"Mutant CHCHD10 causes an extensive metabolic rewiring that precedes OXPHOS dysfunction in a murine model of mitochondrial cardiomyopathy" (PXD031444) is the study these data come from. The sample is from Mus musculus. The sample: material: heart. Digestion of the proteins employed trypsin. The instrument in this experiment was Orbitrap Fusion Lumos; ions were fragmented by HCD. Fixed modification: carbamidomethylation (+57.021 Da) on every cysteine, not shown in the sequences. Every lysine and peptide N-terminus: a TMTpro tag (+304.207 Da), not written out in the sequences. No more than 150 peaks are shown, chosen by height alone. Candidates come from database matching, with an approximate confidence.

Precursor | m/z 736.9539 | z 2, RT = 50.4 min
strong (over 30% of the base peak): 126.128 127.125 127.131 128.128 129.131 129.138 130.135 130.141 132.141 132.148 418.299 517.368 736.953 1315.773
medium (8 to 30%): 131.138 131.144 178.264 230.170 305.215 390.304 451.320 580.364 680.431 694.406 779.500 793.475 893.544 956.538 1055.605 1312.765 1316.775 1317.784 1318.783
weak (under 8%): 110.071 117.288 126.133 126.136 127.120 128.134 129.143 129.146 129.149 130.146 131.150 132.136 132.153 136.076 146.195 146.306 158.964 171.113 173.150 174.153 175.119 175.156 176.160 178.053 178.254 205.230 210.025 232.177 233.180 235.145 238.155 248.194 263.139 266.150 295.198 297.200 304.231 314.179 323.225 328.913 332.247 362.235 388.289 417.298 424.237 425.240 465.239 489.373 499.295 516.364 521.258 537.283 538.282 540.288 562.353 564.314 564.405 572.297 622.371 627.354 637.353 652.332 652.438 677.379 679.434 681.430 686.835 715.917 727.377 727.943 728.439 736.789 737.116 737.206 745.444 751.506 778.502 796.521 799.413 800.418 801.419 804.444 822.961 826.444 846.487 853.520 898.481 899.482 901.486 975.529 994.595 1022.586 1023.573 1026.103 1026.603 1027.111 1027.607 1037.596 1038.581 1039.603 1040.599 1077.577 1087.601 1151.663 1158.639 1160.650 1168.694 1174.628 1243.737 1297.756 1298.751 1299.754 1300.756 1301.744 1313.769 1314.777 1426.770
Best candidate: IVYVNEK, very high, 99%
Modified residues: only the fixed ones | Precursor mass error: +2.5 ppm | Matched intensity: 80% | Bonds covered: 6 of 6 | Taxon: Mus musculus
Explained peaks:
126.13  tag reporter
126.13  tag reporter
126.14  tag reporter
127.12  tag reporter
127.13  tag reporter
127.13  tag reporter
128.13  tag reporter
128.13  tag reporter
129.13  tag reporter
129.14  tag reporter
129.14  tag reporter
129.15  tag reporter
130.14  tag reporter
130.14  tag reporter
130.15  tag reporter
131.14  tag reporter
131.14  tag reporter
131.15  tag reporter
132.14  tag reporter
132.14  tag reporter
132.15  tag reporter
132.15  tag reporter
136.08  Y immonium
235.15  VY-CO internal
263.14  VY internal
305.22  cleaved tag
390.30  a1
418.30  b1
451.32  y1
489.37  a2
517.37  b2
562.35  y2-H2O
580.36  y2
652.44  a3
677.38  y3-NH3
680.43  b3
681.43  b3 13C
694.41  y3
727.94  p-H2O++
728.44  p-NH3++
736.95  p++
751.51  a4
779.50  b4
793.48  y4
893.54  b5
956.54  y5
994.60  a6
1022.59  b6
1037.60  y6-H2O
1038.58  y6-NH3
1055.61  y6